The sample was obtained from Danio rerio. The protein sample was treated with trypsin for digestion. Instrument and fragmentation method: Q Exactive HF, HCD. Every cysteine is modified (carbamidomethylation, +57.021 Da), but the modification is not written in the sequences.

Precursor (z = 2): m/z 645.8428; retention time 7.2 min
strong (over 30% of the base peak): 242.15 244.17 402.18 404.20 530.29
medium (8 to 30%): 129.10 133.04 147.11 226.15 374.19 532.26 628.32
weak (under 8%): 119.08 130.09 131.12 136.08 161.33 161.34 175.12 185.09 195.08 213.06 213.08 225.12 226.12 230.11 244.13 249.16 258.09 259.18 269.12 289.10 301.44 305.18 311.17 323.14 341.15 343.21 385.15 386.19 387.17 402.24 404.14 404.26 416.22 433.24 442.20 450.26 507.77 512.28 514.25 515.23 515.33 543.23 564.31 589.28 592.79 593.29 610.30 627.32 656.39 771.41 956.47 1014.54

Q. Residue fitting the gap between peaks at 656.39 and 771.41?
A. Measured gap 115.02 versus residue mass 115.03: a match to aspartate (D).

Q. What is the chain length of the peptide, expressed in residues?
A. A total of 11 residues.

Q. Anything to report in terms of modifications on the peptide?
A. None to report.

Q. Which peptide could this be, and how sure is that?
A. YLDKDGQKPAR
Probability correct: 0.99

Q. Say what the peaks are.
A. y1 (175.12) | y3 (343.21) | y6 (656.39) | y7 (771.41) | y8++ (450.26) | y9 (1014.54) | y9++ (507.77) | y10++ (564.31) | b7-NH3++ (402.18) | a2 (249.16) | Y immonium (136.08)